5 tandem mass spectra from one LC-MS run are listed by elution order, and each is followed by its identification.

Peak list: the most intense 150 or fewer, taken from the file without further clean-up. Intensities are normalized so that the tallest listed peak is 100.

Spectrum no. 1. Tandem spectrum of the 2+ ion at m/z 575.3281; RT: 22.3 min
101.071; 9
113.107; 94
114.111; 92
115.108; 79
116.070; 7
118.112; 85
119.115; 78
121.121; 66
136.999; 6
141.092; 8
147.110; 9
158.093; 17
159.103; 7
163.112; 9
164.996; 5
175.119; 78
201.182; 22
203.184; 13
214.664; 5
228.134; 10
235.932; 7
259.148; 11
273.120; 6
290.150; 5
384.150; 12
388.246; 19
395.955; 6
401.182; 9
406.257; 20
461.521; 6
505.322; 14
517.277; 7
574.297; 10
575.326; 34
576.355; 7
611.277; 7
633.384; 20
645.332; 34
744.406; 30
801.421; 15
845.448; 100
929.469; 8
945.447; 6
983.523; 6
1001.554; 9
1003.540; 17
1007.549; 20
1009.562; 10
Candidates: {"(itraq8)-TVAGVQDR": "95%"}
Precursor mass error: -3.5 ppm
Peak labels: 101.07 = immonium Q, 113.11 = reporter, 114.11 = reporter, 115.11 = reporter, 118.11 = reporter, 119.12 = reporter, 121.12 = reporter, 158.09 = y1-NH3, 175.12 = y1, 228.13 = int VQ, 273.12 = y2-NH3, 290.15 = y2, 401.18 = y3-NH3, 406.26 = b1, 505.32 = b2, 517.28 = y4, 633.38 = b4, 645.33 = y6, 744.41 = y7

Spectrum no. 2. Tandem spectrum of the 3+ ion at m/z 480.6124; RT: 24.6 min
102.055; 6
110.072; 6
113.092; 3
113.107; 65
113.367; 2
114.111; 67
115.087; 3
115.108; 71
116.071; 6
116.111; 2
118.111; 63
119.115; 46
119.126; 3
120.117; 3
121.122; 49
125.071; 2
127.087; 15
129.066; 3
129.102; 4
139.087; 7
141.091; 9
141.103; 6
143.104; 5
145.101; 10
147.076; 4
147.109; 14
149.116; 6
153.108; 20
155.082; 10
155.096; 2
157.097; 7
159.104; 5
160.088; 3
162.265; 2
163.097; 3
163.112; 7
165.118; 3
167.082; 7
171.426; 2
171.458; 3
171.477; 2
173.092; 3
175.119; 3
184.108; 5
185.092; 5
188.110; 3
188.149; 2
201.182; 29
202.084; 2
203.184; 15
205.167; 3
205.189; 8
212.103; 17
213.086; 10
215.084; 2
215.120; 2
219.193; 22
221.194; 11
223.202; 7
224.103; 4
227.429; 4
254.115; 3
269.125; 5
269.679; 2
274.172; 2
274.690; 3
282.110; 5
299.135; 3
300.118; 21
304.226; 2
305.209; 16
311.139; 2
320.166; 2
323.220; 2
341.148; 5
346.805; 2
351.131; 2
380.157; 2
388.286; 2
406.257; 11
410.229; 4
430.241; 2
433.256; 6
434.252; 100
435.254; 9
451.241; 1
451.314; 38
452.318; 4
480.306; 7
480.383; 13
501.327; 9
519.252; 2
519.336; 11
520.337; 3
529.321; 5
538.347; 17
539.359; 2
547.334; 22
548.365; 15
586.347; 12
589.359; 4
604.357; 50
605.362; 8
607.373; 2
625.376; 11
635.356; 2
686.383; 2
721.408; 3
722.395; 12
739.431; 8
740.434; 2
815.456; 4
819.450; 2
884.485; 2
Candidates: {"(itraq8)-ELGPNSSK(itraq8)": "99%"}
Precursor mass error: -6.1 ppm
Peak labels: 102.06 = immonium E, 113.11 = reporter, 114.11 = reporter, 115.11 = reporter, 116.11 = reporter, 118.11 = reporter, 119.12 = reporter, 120.12 = reporter, 121.12 = reporter, 127.09 = int GP-CO, 155.08 = int GP, 184.11 = int PN-CO, 212.10 = int PN, 269.13 = int GPN, 269.68 = y2++, 299.14 = int PNS, 305.21 = intact tag, 406.26 = a1, 410.23 = y5-NH3++, 434.25 = b1, 435.25 = b1 iso1, 451.31 = y1, 452.32 = y1 iso1, 519.34 = a2, 520.34 = y2-H2O, 529.32 = b2-H2O, 538.35 = y2, 547.33 = b2, 586.35 = b3-H2O, 604.36 = b3, 605.36 = b3 iso1, 607.37 = y3-H2O, 625.38 = y3, 721.41 = y4-H2O, 722.40 = y4-NH3, 739.43 = y4, 740.43 = y4 iso1, 815.46 = b5, 819.45 = y5-NH3, 884.49 = b6-H2O

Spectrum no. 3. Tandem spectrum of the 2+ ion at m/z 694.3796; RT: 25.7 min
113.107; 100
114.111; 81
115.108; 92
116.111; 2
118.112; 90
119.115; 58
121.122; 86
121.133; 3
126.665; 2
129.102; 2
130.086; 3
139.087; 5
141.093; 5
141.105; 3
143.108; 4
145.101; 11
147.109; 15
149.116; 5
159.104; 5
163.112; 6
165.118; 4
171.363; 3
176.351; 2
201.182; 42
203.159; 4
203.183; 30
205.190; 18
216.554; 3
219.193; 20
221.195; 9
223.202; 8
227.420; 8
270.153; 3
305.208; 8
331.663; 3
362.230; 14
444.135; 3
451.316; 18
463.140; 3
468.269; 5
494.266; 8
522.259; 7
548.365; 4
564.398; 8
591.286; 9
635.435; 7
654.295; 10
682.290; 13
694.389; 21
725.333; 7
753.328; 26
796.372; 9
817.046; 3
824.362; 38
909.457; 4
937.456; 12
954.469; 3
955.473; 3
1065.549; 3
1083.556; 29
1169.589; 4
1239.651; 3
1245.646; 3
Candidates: {"(itraq8)-GC(cam)C(cam)AALK(itraq8)": "99%"}
Precursor mass error: -9.1 ppm
Peak labels: 113.11 = reporter, 114.11 = reporter, 115.11 = reporter, 116.11 = reporter, 118.11 = reporter, 119.12 = reporter, 121.12 = reporter, 305.21 = intact tag, 362.23 = b1, 451.32 = y1, 463.14 = int C(cam)C(cam)AA, 494.27 = a2, 522.26 = b2, 564.40 = y2, 635.44 = y3, 654.30 = a3, 682.29 = b3, 725.33 = a4, 753.33 = b4, 796.37 = a5, 824.36 = b5, 909.46 = a6, 937.46 = b6

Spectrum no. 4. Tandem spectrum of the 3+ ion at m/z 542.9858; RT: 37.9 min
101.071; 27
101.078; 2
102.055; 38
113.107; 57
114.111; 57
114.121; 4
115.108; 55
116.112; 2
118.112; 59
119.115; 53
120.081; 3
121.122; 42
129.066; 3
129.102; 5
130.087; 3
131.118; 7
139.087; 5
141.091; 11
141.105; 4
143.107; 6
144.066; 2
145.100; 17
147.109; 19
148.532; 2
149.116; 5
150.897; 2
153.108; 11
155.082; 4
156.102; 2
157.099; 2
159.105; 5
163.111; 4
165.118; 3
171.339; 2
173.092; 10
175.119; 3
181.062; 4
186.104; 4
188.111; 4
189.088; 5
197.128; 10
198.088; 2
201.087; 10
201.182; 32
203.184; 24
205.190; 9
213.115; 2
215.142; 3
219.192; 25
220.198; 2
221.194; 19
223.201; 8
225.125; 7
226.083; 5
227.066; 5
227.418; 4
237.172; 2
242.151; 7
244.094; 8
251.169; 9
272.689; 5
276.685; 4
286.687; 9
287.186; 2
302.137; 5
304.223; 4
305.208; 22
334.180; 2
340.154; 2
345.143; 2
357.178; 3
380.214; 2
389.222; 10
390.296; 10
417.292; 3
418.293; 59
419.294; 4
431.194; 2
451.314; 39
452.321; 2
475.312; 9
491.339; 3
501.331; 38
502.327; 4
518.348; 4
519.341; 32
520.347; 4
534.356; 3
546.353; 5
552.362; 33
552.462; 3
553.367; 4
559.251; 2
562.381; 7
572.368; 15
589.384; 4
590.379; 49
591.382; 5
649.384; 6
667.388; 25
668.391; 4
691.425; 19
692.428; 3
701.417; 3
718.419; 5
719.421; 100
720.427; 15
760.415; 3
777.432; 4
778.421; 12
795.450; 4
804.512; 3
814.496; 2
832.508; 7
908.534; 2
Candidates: {"(itraq8)-LTAELQDTK(itraq8)": "99%"}
Precursor mass error: -5.8 ppm
Peak labels: 101.07 = immonium Q, 102.06 = immonium E, 113.11 = reporter, 114.11 = reporter, 114.12 = reporter, 115.11 = reporter, 116.11 = reporter, 118.11 = reporter, 119.12 = reporter, 121.12 = reporter, 155.08 = int TA-H2O, 173.09 = int TA, 201.09 = int AE, 242.15 = int LQ, 244.09 = int QD, 276.69 = y2++, 357.18 = int LQD, 389.22 = y4-H2O++, 390.30 = a1, 418.29 = b1, 419.29 = b1 iso1, 451.31 = y1, 452.32 = y1 iso1, 491.34 = a2, 501.33 = b2-H2O, 519.34 = b2, 520.35 = b2 iso1, 534.36 = y2-H2O, 552.36 = y2, 553.37 = y2 iso1, 562.38 = a3, 572.37 = b3-H2O, 590.38 = b3, 591.38 = b3 iso1, 649.38 = y3-H2O, 667.39 = y3, 668.39 = y3 iso1, 691.43 = a4, 692.43 = a4 iso1, 701.42 = b4-H2O, 719.42 = b4, 720.43 = b4 iso1, 777.43 = y4-H2O, 778.42 = y4-NH3, 795.45 = y4, 804.51 = a5, 814.50 = b5-H2O, 832.51 = b5, 908.53 = y5

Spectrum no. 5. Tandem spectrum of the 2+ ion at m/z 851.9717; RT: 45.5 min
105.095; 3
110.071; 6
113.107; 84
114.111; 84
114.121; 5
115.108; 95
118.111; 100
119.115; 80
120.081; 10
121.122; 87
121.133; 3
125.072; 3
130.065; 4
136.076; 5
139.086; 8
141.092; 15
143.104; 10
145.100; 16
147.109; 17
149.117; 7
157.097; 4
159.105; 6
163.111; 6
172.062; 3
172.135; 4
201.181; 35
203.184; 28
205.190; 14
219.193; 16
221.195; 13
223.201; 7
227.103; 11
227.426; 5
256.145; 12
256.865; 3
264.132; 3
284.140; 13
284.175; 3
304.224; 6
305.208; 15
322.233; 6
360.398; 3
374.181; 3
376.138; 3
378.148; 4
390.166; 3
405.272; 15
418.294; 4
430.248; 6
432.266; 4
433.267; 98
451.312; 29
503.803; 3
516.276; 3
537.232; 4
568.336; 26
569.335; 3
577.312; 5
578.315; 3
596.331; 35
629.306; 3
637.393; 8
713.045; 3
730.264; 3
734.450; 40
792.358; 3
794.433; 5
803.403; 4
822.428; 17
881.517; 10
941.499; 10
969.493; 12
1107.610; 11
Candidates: {"(itraq8)-QYPEFPWK(itraq8)": "99%"}
Precursor mass error: -3.0 ppm
Peak labels: 113.11 = reporter, 114.11 = reporter, 114.12 = reporter, 115.11 = reporter, 118.11 = reporter, 119.12 = reporter, 121.12 = reporter, 136.08 = immonium Y, 227.10 = int PE, 256.15 = int PW-CO, 284.14 = int PW, 390.17 = int YPE, 405.27 = a1, 433.27 = b1, 451.31 = y1, 537.23 = int YPEF, 568.34 = a2, 569.34 = a2 iso1, 596.33 = b2, 637.39 = y2, 734.45 = y3, 794.43 = a4, 822.43 = b4, 881.52 = y4, 941.50 = a5, 969.49 = b5, 1107.61 = y6

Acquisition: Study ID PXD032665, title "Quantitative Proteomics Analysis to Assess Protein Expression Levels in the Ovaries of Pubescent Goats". The sample comes from Capra hircus. The study compares ovarian protein abundance between prepubertal and pubertal goats of an indigenous breed to find proteins linked to puberty onset. Left ovaries from three prepubertal and three pubertal goats were labelled with iTRAQ, pooled and analysed together by LC-MS/MS. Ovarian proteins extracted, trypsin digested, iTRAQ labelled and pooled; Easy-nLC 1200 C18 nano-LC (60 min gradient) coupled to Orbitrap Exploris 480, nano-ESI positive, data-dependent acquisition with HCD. Sample details: strain: Anhui white goat; material: ovary; itraq mix: prepubertal and pubertal ovaries. The protein sample was treated with trypsin for digestion.